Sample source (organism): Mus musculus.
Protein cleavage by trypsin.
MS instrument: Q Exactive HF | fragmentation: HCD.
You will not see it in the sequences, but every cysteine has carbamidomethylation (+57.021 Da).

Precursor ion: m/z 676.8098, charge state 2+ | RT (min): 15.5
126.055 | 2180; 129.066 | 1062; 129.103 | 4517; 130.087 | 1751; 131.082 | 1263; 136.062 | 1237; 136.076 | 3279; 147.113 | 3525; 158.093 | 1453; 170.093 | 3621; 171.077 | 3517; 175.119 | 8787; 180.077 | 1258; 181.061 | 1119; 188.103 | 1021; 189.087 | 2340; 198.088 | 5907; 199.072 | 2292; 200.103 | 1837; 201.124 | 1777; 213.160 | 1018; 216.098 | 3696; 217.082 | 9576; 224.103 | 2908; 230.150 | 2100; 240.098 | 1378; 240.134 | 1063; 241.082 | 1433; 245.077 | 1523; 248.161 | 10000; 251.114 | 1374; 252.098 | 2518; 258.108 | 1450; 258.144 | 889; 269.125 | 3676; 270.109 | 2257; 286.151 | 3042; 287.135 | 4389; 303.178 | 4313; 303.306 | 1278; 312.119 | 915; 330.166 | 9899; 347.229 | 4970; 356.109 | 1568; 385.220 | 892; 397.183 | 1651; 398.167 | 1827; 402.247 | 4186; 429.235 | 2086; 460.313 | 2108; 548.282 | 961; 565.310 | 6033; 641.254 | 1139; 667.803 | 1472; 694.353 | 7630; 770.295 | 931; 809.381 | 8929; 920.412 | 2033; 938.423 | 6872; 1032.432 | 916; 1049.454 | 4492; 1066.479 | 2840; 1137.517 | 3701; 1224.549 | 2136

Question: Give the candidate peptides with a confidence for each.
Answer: QSAQEDEYVQR, 0.99

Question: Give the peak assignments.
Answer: 136.08 is imm Y | 158.09 is y1-NH3 | 175.12 is y1 | 188.10 is a2 | 198.09 is b2-H2O | 199.07 is b2-NH3 | 200.10 is int AQ | 216.10 is b2 | 217.08 is int ED-CO | 240.10 is int QE-H2O | 245.08 is int ED | 258.11 is int QE | 269.13 is b3-H2O | 270.11 is b3-NH3 | 286.15 is y2-NH3 | 287.14 is b3 | 303.18 is y2 | 385.22 is y3-NH3 | 397.18 is b4-H2O | 398.17 is b4-NH3 | 402.25 is y3 | 548.28 is y4-NH3 | 565.31 is y4 | 641.25 is b6-H2O | 667.80 is parent-H2O(2+) | 694.35 is y5 | 770.30 is b7-H2O | 809.38 is y6 | 920.41 is y7-H2O | 938.42 is y7 | 1032.43 is b9-H2O | 1049.45 is y8-NH3 | 1066.48 is y8 | 1137.52 is y9 | 1224.55 is y10